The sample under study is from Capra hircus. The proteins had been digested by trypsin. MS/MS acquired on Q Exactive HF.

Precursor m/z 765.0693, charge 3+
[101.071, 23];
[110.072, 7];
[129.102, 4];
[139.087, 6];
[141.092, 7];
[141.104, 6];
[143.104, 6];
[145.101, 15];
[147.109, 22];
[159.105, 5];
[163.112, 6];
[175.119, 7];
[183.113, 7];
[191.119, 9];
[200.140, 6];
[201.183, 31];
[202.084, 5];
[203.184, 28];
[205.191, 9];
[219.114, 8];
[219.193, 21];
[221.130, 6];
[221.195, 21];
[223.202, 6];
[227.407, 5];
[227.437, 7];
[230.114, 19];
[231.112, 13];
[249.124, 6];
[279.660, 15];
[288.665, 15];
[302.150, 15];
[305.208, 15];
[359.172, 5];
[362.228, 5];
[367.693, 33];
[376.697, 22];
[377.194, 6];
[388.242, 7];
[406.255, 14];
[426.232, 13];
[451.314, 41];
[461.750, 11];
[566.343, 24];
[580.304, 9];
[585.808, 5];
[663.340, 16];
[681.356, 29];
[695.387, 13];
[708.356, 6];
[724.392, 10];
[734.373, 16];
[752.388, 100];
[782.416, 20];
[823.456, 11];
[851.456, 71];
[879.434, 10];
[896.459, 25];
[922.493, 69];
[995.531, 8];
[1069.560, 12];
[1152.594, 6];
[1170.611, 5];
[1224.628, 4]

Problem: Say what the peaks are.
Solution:
- b4, 752.39
- b5, 851.46
- b6, 922.49
- y1, 451.31
- b3, 681.36
- y5, 896.46
- y2, 566.34
- immonium Q, 101.07
- y4, 782.42
- internal TQ, 230.11
- b3-H2O, 663.34
- b4-H2O, 734.37
- b1, 406.26
- internal FT-H2O, 231.11
- y3, 695.39
- b7, 1069.56
- a5, 823.46
- y5-NH3, 879.43
- a4, 724.39
- internal AF-CO, 191.12
- b2, 580.30
- internal AF, 219.11
- y6, 995.53
- internal FT, 249.12
- internal FT-CO, 221.13
- b8-H2O, 1152.59
- b8, 1170.61
- y8, 1224.63

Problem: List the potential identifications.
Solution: [iTRAQ8plex]-TC[Propionamide]TAVAFTQVNSEDK[iTRAQ8plex] - fairly confident

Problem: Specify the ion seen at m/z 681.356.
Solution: That's b3 at m/z 681.356, in other words the first 3 residues (TCT), charge 1+.

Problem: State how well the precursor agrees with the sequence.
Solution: Taking 765.0700 as the calculated m/z, the error equals -0.9 ppm.

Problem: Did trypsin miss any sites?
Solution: Zero missed sites.

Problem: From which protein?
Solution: 60S ribosomal protein L7a (A0A8C2SBZ7), residues 274 to 288; it is shared, with other genes numbering 1.